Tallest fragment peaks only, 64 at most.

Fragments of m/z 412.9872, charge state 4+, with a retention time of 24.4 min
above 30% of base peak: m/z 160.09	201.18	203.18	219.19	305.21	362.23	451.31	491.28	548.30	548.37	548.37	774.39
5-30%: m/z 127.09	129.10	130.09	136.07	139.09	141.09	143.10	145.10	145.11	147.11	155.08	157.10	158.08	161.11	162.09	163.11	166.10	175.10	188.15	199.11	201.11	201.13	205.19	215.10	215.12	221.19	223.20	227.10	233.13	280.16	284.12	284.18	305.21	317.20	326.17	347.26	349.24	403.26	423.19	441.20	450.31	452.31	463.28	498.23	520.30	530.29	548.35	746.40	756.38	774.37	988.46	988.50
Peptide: (+304.21)-GEGPEVDIPK(+304.21)
How sure: confident
Bonds covered: 6 of 9
Source protein: AHNAK nucleoprotein (Ahnak, E9Q616)
Peak labels: b3 = 548.30, y1 = 451.31, b5 = 774.39, y2 = 548.37, b1 = 362.23, b2 = 491.28, a2 = 463.28, internal-PEVD = 441.20, cleaved tag = 305.21, b3-H2O = 530.29, a5 = 746.40, internal-EGP = 284.12, b5-H2O = 756.38, internal-PEV = 326.17, a3 = 520.30

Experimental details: The sample derives from Mus musculus. Conditions of this sample: material: cultured fibroblast cells; time: 24 h treatment; medium: DMEM with 10% fetal bovine serum; mixed in run: normal NIH-3T3 and Ras-transformed NIH-3T3 cells treated with vehicle (DMSO), geldanamycin, PU-H71 or pochoxime A. Proteins were cut into peptides with trypsin. These spectra were measured on TripleTOF 5600.